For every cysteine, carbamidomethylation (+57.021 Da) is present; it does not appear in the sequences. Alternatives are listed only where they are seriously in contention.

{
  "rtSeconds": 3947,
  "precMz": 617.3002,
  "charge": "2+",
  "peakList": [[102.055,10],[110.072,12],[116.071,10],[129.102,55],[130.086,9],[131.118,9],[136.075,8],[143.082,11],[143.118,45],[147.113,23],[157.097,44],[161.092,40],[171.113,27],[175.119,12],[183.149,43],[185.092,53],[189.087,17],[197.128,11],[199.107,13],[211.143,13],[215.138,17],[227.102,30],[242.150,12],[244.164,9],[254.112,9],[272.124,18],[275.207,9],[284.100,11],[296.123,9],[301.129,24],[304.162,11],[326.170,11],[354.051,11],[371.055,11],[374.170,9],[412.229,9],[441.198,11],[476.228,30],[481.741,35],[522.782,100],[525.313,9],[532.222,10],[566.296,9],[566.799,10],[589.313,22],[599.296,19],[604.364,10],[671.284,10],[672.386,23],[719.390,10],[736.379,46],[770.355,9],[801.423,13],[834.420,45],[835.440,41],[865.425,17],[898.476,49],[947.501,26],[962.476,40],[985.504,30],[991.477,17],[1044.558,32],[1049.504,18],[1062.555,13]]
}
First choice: SPSPEFIGM[Oxidation]PR, 99%
Molecular formula: C54H84N14O17S | Bond coverage: 7 of 10 | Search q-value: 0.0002 | Protein: Glutamate carboxypeptidase 2 (Folh1, O35409) | Residues: 503-513 | Protein's organism: Mus musculus | Measured neutral mass: 1232.586 Da
Assignments: 102.055: imm E; 157.097: a2; 175.119: y1; 185.092: b2; 254.112: b3-H2O; 272.124: b3; 374.170: internal PEF; 412.229: y4-CH4SO; 476.228: y4; 481.741: y8++; 525.313: y5-CH4SO; 589.313: y5; 672.386: y6-CH4SO; 736.379: y6; 801.423: y7-CH4SO; 865.425: y7; 898.476: y8-CH4SO; 962.476: y8; 985.504: y9-CH4SO; 1049.504: y9

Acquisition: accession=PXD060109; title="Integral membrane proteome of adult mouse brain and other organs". Sample origin: Mus musculus. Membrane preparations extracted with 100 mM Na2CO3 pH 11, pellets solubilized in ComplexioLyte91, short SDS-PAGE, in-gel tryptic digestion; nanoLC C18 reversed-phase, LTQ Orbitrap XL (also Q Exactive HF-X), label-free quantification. Cleaved with trypsin.